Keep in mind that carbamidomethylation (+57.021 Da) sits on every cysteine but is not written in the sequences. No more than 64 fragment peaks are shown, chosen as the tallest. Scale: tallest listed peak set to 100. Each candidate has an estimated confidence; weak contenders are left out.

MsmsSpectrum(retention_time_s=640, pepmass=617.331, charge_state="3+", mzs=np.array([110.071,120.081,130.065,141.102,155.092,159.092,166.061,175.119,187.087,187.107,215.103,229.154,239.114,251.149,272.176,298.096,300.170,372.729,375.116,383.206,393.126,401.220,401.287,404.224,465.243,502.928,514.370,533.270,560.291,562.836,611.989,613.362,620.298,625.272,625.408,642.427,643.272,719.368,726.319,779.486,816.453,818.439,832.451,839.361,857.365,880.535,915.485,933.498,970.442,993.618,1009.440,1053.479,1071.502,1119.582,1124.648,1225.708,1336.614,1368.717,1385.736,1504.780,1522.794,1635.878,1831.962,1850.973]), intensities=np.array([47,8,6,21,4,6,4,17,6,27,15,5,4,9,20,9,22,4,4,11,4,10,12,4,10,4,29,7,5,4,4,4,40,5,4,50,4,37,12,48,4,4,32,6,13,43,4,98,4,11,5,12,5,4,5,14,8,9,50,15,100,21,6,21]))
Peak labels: 175.119 [y1] | 401.287 [y3] | 514.370 [y4] | 642.427 [y5] | 779.486 [y6] | 880.535 [y7] | 993.618 [y8] | 1124.648 [y9] | 562.836 [y9²⁺] | 1225.708 [y10] | 613.362 [y10²⁺] | 1385.736 [y11] | 1522.794 [y12] | 1635.878 [y13] | 818.439 [y13²⁺] | 215.103 [b2] | 465.243 [b4] | 625.272 [b5] | 726.319 [b6] | 857.365 [b7] | 970.442 [b8] | 1071.502 [b9] | 1336.614 [b11] | 625.408 [y5-NH3] | 1368.717 [y11-NH3] | 1504.780 [y12-H2O] | 839.361 [b7-H2O] | 1053.479 [b9-H2O] | 187.107 [a2] | 239.114 [internal-TH] | 251.149 [internal-IH] | 298.096 [internal-HC] | 375.116 [internal-CTM-H2O] | 393.126 [internal-CTM] | 110.071 [imm. H]
Proposed peptide: DVIHCTMITHQILLR - near certain, 99%
PTMs: only the fixed ones
Chemical formula: C80H136N24O22S2
Cleavages seen: 12 of 14
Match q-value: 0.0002
Observed mass: 1848.971 Da

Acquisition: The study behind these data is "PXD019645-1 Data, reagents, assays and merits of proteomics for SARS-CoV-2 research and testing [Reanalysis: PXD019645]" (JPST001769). Peptides were generated by digestion with trypsin. The experiment used Orbitrap Fusion Lumos as its mass spectrometer.